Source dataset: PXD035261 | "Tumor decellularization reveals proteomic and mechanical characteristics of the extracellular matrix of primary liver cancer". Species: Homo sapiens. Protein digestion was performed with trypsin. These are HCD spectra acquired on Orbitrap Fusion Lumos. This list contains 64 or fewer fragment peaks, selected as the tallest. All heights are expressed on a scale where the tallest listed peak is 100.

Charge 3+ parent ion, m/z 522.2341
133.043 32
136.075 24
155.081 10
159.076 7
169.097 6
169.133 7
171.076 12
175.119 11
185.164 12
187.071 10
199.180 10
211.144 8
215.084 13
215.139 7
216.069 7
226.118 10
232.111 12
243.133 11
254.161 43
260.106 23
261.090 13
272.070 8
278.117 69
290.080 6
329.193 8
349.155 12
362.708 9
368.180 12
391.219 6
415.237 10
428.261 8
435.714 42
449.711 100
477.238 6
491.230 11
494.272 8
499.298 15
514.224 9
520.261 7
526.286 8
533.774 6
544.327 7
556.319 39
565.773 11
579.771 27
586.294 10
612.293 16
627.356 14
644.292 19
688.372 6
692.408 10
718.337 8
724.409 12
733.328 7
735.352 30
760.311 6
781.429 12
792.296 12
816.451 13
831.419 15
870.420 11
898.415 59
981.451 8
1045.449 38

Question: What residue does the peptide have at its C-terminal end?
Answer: Valine [V].

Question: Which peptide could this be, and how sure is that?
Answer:
#1 RPHETGGYM[+15.9949]LEC[+57.0215]V, probability 99%

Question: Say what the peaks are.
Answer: 449.711 [b8++] | 278.117 [y2] | 898.415 [b8] | 254.161 [b2] | 1045.449 [b9] | 133.043 [immonium C(cam)] | 735.352 [b7] | 579.771 [b10++] | 136.075 [immonium Y] | 260.106 [y2-H2O] | 644.292 [b11++] | 368.180 [b7++] | 243.133 [int LE] | 870.420 [a8] | 514.224 [b9-H2O++] | 981.451 [b9-CH4SO] | 272.070 [int EC[+57.0215]-H2O] | 159.076 [int TG] | 215.139 [int LE-CO] | 520.261 [b4] | 290.080 [int EC[+57.0215]] | 391.219 [b3]

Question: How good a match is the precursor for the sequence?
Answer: The m/z should be 522.2343 in theory, so the error is -0.3 ppm.

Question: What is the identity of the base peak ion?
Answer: The ion at m/z 449.711 is b8++, corresponding to the first 8 residues (RPHETGGY), charge 2+.

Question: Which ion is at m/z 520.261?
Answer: m/z 520.261 represents b4, namely the first 4 residues (RPHE), charge 1+.